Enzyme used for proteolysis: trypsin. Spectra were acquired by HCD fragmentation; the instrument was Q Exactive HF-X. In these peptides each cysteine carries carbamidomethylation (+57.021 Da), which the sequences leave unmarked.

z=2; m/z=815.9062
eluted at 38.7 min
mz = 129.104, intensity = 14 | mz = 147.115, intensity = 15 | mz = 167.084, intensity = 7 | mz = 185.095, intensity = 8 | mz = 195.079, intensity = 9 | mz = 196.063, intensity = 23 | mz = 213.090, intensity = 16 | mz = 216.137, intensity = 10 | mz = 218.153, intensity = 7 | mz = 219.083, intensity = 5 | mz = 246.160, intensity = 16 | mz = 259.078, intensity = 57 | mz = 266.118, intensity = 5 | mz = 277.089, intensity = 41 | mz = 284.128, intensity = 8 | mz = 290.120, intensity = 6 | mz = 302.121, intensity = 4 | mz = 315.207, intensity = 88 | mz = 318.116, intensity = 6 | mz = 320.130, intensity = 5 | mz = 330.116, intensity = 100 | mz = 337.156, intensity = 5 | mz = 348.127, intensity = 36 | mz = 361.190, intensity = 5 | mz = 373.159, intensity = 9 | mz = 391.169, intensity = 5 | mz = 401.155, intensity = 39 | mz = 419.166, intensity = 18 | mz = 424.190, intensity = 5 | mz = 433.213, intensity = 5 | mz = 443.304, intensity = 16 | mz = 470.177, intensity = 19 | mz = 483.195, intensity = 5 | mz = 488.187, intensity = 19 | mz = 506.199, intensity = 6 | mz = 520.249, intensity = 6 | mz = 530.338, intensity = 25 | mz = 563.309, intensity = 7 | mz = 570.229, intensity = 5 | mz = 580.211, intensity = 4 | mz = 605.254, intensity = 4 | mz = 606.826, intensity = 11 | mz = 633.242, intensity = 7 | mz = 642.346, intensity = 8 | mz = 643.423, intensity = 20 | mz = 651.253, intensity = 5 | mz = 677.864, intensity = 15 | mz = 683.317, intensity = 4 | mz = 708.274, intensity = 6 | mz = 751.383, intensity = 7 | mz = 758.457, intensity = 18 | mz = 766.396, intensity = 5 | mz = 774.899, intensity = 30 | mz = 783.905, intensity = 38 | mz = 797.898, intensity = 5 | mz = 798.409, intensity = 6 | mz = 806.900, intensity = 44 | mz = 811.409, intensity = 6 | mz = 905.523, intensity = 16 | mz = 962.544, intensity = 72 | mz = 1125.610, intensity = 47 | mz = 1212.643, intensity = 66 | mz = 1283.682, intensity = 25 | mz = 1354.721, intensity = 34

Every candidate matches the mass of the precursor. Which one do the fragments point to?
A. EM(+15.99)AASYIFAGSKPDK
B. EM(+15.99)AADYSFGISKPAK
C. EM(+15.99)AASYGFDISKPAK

Answer: C
Matching the b and y ions to the spectrum gives 15 for A, 16 for B and 21 for C.

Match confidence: near certain, 99%
Matched peaks:
m/z 147.115: y1
m/z 218.153: y2
m/z 315.207: y3
m/z 443.304: y4
m/z 530.338: y5
m/z 643.423: y6
m/z 758.457: y7
m/z 905.523: y8
m/z 962.544: y9
m/z 1125.610: y10
m/z 563.309: y10(2+)
m/z 1212.643: y11
m/z 606.826: y11(2+)
m/z 1283.682: y12
m/z 642.346: y12(2+)
m/z 1354.721: y13
m/z 677.864: y13(2+)
m/z 751.383: y14(2+)
m/z 277.089: b2
m/z 348.127: b3
m/z 419.166: b4
m/z 506.199: b5
m/z 129.104: y1-H2O
m/z 213.090: b2-CH4SO
m/z 259.078: b2-H2O
m/z 284.128: b3-CH4SO
m/z 330.116: b3-H2O
m/z 401.155: b4-H2O
m/z 488.187: b5-H2O
m/z 651.253: b6-H2O
m/z 708.274: b7-H2O
m/z 320.130: a3
m/z 391.169: a4
m/z 783.905: prec-CH4SO(2+)
m/z 806.900: prec-H2O(2+)
m/z 216.137: internal SK
m/z 219.083: internal M(+15.99)A
m/z 290.120: internal M(+15.99)AA
m/z 433.213: internal GFDI
m/z 483.195: internal YGFD